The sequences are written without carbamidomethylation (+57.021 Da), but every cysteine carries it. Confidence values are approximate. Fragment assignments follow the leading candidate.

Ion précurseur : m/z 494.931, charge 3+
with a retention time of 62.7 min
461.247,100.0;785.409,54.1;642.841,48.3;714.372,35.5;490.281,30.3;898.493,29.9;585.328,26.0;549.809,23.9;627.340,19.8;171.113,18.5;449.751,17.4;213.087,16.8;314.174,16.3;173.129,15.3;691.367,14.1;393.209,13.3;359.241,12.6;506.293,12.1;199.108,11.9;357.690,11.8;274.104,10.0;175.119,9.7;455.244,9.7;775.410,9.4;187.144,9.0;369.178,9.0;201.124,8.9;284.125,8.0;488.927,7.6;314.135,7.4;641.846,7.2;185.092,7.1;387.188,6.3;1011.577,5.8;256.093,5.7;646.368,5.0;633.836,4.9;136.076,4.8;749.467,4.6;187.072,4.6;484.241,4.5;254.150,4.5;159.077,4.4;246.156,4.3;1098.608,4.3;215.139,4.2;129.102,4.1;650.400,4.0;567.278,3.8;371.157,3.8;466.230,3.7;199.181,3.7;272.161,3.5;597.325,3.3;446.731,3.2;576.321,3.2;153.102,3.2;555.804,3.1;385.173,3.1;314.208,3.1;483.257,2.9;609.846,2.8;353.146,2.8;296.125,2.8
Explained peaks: {"175.119": "y1", "246.156": "y2", "359.241": "y3", "490.281": "y4", "627.340": "y5", "314.174": "y5^2", "714.372": "y6", "357.690": "y6^2", "785.409": "y7", "393.209": "y7^2", "898.493": "y8", "449.751": "y8^2", "1011.577": "y9", "506.293": "y9^2", "1098.608": "y10", "549.809": "y10^2", "585.328": "y11^2", "642.841": "y12^2", "691.367": "y13^2", "461.247": "y13^3", "199.108": "b2", "314.135": "b3", "385.173": "b4", "576.321": "y11-H2O^2", "633.836": "y12-H2O^2", "296.125": "b3-H2O", "567.278": "b6-H2O", "171.113": "a2", "488.927": "precursor-H2O^3", "159.077": "internal AS", "173.129": "internal SL-CO", "185.092": "internal PD-CO", "187.072": "internal DA", "201.124": "internal SL", "213.087": "internal PD", "254.150": "internal ASL-H2O", "256.093": "internal DAS-H2O", "272.161": "internal ASL", "274.104": "internal DAS", "284.125": "internal PDA", "314.208": "internal SLL", "371.157": "internal PDAS", "387.188": "internal DASL", "484.241": "internal PDASL", "597.325": "internal PDASLL"}
Proposed peptide: TPDASLLASHMLAR (99%)
Intensity explained: 87%; Cleavages seen: 13 of 13; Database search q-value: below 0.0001; Residues whose order the peaks leave open: none

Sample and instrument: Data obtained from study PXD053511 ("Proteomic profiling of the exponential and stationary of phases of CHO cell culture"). Sample from Cricetulus griseus. Sample details: strain: CHO-K1GS (non-antibody producing); material: cell pellet; medium: CD FortiCHO with 4 mM L-glutamine; treatment: cycloheximide before harvest; dose: 100 µg/ml for 5 min; time: 96 h (exponential phase). Proteins were cut into peptides with trypsin. The peptide ions were fragmented by HCD; the mass spectrometer was Orbitrap Eclipse.